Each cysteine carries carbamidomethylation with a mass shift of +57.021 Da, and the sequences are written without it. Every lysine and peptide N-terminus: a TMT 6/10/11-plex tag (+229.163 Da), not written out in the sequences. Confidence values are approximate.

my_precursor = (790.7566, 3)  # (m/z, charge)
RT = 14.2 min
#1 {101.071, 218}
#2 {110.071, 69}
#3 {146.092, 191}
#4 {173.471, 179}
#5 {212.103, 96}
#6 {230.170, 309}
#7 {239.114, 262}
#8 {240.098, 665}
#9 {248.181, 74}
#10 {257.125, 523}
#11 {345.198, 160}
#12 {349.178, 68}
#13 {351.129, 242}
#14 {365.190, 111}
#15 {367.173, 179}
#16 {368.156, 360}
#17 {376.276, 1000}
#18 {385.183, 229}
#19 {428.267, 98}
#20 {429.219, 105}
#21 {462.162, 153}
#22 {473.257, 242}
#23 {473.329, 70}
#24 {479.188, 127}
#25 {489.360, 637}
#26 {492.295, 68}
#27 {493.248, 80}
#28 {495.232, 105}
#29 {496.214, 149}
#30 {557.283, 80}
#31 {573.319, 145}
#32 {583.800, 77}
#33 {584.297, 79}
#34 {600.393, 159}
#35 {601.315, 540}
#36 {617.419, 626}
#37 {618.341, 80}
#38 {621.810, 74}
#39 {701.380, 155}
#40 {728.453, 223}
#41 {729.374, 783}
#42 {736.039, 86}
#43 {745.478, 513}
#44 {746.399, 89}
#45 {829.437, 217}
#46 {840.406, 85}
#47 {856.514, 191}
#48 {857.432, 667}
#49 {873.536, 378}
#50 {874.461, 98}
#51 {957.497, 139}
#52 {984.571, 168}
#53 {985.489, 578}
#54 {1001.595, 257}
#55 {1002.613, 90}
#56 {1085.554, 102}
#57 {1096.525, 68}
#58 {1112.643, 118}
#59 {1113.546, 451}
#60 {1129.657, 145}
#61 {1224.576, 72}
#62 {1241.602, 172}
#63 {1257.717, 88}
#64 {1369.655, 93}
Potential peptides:
* DQQQQQQQQQQQQLK - 0.99
Monoisotopic mass: 2369.2453 Da; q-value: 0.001; Species: Chaetomium thermophilum; Precursor neutral mass: 2369.248 Da; Order not shown by the fragments: none
Peak assignments: 101.071 -> immonium Q, 230.170 -> tag ion, 257.125 -> internal-QQ, 345.198 -> b1, 376.276 -> y1, 385.183 -> internal-QQQ, 473.257 -> b2, 489.360 -> y2, 573.319 -> a3, 600.393 -> y3-NH3, 601.315 -> b3, 617.419 -> y3, 701.380 -> a4, 728.453 -> y4-NH3, 729.374 -> b4, 745.478 -> y4, 829.437 -> a5, 840.406 -> b5-NH3, 856.514 -> y5-NH3, 857.432 -> b5, 873.536 -> y5, 957.497 -> a6, 984.571 -> y6-NH3, 985.489 -> b6, 1001.595 -> y6, 1085.554 -> a7, 1096.525 -> b7-NH3, 1113.546 -> b7, 1129.657 -> y7, 1224.576 -> b8-NH3, 1241.602 -> b8, 1257.717 -> y8, 1369.655 -> b9

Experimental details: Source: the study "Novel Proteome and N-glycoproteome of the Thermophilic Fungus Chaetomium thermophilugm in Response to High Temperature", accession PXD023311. The sample material stems from Thermochaetoides thermophila. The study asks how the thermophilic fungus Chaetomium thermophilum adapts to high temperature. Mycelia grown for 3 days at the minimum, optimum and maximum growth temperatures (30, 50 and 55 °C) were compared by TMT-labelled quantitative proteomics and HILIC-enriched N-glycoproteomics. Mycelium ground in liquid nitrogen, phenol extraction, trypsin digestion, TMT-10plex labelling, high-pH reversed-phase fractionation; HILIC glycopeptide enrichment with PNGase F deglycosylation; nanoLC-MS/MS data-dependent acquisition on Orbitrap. Experimental condition: strain: CGMCC 3.17990; material: mycelium; medium: CCM medium; time: 3 days growth; temperature: 30, 50 and 55 °C mixed in one TMT set; fraction: 4. Protease for the digest: trypsin. MS instrument: Q Exactive Plus | fragmentation: HCD.